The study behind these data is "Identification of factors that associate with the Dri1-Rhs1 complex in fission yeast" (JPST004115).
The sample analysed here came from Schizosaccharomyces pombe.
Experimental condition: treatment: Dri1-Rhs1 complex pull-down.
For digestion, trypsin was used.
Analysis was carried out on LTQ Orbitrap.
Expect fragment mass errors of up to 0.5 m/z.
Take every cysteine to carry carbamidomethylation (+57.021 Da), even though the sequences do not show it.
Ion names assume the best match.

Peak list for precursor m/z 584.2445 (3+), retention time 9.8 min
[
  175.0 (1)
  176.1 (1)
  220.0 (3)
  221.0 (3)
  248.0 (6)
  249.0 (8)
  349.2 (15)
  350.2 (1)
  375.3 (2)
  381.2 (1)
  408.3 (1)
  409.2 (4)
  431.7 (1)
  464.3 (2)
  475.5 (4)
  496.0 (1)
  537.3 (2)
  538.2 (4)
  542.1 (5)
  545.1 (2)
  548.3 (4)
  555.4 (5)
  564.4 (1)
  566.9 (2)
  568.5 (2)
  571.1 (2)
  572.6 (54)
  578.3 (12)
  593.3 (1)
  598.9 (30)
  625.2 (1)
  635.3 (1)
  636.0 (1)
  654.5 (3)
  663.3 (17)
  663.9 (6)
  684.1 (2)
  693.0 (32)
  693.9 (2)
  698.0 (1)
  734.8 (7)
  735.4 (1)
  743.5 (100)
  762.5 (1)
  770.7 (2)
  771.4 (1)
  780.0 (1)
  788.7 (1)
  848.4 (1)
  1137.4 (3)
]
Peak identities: 349.2 y3; 475.5 y8(2+); 598.9 y10(2+); 663.3 y11(2+); 743.5 y12(2+); 654.5 y11-H2O(2+); 248.0 b2-H2O; 249.0 b2-NH3; 409.2 b3-NH3; 537.3 b4-H2O; 538.2 b4-NH3; 693.0 b11-H2O(2+); 578.3 precursor-H2O(3+); 350.2 y3+i
Proposed peptides:
1. QHCESCSIREDSSR 99%
Formula: C65H107N25O28S2
Cleavages seen: 5 of 13
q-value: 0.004
Protein: RNA-binding protein involved in heterochromatin assembly dri1 (dri1, O13801)
Protein positions: 49-62
Protein's organism: Schizosaccharomyces pombe
Order not fixed by the main ion series: Q1-H2, S5-C6, S7-D11, S12-R14